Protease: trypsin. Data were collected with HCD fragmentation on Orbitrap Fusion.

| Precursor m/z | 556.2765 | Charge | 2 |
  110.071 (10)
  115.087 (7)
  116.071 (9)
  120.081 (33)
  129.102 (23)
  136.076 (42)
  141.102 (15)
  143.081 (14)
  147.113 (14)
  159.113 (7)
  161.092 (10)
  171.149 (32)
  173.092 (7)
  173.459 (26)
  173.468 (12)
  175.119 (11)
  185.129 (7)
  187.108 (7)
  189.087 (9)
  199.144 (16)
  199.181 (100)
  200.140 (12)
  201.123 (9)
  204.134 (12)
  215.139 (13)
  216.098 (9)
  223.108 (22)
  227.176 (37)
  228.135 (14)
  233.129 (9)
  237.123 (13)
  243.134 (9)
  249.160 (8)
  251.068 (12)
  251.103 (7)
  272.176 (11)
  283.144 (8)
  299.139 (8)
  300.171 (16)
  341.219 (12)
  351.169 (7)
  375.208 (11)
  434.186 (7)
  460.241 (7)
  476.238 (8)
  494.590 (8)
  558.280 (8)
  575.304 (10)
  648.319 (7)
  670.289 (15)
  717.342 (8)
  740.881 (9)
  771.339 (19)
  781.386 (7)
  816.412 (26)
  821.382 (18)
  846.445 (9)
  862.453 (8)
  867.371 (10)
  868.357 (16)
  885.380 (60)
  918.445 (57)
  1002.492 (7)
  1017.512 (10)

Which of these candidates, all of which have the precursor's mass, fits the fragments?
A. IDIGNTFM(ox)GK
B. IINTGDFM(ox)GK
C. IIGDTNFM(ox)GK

B

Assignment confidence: confident, 99%
Peak labels:
199.181  a2
885.380  y8
227.176  b2
120.081  imm. F
129.102  y1-H2O
771.339  y7
821.382  y8-CH4SO
868.357  y8-NH3
670.289  y6
147.113  y1
341.219  b3
204.134  y2
867.371  y8-H2O
434.186  y8-H2O++
187.108  y2-NH3
351.169  y3